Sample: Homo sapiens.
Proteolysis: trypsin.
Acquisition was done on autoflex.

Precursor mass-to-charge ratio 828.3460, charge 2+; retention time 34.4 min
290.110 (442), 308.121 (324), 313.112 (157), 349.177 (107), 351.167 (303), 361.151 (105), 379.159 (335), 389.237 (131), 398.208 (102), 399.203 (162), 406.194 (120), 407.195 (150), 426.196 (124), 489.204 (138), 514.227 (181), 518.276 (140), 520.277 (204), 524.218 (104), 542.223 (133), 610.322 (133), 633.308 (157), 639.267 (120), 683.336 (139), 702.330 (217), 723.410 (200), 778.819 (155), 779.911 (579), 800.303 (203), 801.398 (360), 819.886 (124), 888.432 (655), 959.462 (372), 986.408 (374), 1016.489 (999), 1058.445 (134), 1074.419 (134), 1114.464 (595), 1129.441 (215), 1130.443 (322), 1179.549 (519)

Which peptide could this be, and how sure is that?
* YSGAYGASVS[Phospho]DEELK - 0.99

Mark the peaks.
1016.489 (y10-H3PO4), 888.432 (y8-H3PO4), 1114.464 (y10), 1179.549 (y11-H3PO4), 290.110 (b3-H2O), 986.408 (y8), 959.462 (y9-H3PO4), 801.398 (y7-H3PO4), 379.159 (b4), 308.121 (b3), 351.167 (a4), 702.330 (y6-H3PO4), 800.303 (y6), 514.227 (a5), 633.308 (y5), 518.276 (y4), 542.223 (b5), 389.237 (y3), 639.267 (y11++), 361.151 (b4-H2O), 524.218 (b5-H2O)

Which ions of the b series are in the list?
b3, b4 and b5.